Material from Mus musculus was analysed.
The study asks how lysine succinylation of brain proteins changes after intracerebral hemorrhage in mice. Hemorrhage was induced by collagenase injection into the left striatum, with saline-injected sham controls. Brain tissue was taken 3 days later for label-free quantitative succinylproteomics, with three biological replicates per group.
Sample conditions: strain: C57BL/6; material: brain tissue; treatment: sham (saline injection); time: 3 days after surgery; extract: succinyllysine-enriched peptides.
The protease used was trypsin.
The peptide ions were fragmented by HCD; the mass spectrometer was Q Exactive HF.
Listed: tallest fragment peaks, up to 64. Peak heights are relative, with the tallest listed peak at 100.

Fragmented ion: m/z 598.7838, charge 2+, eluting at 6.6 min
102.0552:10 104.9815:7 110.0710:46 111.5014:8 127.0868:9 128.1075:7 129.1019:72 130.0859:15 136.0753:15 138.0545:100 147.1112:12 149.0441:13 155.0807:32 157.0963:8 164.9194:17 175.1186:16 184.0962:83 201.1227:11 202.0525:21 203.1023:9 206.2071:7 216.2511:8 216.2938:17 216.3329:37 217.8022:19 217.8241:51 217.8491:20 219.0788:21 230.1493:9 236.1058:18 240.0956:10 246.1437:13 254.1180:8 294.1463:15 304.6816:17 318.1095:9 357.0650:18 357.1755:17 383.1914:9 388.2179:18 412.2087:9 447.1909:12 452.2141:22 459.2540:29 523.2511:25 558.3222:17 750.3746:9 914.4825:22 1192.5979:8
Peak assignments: 147.1112 y1+, 294.1463 y2+, 452.2141 y4+, 523.2511 y5+, 750.3746 y7+, 219.0788 b2+, 447.1909 b3+, 129.1019 y1-H2O+, 130.0859 y1-NH3+, 230.1493 y2-CH4SO+, 388.2179 y4-CH4SO+, 459.2540 y5-CH4SO+, 558.3222 y6-CH4SO+, 914.4825 y8-CH4SO+, 155.0807 b2-CH4SO+, 383.1914 b3-CH4SO+
Likeliest peptide: AM(+15.99)K(+100.02)QVAGTM(+15.99)K (0.90)
Monoisotopic mass: 1195.5577 Da
Explained intensity: 34%
Stretches of unproven order: A1-M2, Q4-V5, G7-T8